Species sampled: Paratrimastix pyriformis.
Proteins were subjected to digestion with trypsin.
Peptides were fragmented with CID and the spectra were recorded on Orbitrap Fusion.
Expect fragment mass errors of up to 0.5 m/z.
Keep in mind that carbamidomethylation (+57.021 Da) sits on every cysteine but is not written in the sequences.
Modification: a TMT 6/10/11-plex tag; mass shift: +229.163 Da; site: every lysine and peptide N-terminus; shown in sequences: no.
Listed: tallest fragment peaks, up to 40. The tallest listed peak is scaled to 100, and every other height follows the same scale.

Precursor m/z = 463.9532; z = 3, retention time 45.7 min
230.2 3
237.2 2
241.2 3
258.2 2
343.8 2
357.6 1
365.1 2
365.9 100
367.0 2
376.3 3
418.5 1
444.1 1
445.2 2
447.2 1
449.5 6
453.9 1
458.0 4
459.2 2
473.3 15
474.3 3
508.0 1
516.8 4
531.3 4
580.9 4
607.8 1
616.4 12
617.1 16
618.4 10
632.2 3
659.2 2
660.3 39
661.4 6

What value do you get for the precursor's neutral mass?
1388.838 Da = 3 × (m/z − 1.00728).

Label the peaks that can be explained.
365.9  y4++
660.3  b4
473.3  y2
661.4  b4 iso1
458.0  prec-H2O+++
531.3  b3
376.3  y1
474.3  y2 iso1

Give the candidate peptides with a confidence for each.
1) STLETRPK: fairly confident

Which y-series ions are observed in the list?
y1, y2 and y4.